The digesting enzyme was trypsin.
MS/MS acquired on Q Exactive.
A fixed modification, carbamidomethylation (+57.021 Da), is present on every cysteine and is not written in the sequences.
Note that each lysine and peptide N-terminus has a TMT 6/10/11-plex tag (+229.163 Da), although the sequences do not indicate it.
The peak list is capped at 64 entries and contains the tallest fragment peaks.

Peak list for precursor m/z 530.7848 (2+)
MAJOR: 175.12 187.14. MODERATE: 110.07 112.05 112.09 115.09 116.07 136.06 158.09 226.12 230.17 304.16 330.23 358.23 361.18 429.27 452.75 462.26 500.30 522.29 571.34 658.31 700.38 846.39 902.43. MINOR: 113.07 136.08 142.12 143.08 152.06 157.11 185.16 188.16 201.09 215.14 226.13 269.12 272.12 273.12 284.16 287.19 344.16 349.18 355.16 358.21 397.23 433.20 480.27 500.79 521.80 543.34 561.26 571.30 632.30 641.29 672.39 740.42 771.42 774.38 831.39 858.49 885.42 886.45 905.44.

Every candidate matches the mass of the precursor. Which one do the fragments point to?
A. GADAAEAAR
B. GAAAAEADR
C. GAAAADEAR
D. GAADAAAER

GAAAAEADR, choice B. Matches (b and y ions) = 5 for A, 13 for B, 10 for C and 8 for D.

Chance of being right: 99%
Annotation:
ion	m/z
y1	175.12
intact tag	230.17
b4	500.30
y1-NH3	158.09
b5	571.34
b3	429.27
Imm-R-NH3	112.09
b6	700.38
y3	361.18
b2	358.23
a2	330.23
y2-NH3	273.12
b1	287.19
y5	561.26
a6	672.39
a5	543.34
internal AAE	272.12
b7	771.42
y8	774.38
b8	886.45
y6	632.30
y1-H2O	157.11
y3-NH3	344.16